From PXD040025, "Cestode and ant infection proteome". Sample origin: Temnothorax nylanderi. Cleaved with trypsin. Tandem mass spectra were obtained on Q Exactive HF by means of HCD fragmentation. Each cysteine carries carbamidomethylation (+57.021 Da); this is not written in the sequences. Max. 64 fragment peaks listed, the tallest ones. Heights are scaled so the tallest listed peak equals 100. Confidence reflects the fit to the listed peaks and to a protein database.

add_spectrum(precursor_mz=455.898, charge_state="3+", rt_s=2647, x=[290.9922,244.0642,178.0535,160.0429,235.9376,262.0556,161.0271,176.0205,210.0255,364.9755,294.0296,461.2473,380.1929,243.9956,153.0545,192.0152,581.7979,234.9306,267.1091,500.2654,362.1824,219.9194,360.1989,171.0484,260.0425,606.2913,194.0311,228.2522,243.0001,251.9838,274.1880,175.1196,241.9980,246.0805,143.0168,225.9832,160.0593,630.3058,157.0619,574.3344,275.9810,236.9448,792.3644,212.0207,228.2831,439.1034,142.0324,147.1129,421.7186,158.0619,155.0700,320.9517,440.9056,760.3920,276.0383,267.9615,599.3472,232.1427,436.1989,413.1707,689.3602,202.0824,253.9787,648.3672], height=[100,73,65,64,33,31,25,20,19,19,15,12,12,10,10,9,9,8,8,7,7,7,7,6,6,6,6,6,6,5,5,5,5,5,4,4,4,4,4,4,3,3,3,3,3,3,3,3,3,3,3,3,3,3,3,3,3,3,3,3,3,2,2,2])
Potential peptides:
1. HELPEADLTQGR (probable, 90%)
Modified residues: none | Calculated monoisotopic mass: 1364.6684 Da | Bond coverage: 9 of 11 | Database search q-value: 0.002 | Observed mass: 1364.672 Da
Annotated peaks:
ion	m/z
y1	175.12
y2	232.14
b2	267.11
y3	360.20
b3-H2O	362.18
b3	380.19
y4	461.25
y5	574.33
b5	606.29
y6	689.36
y7	760.39
b7	792.36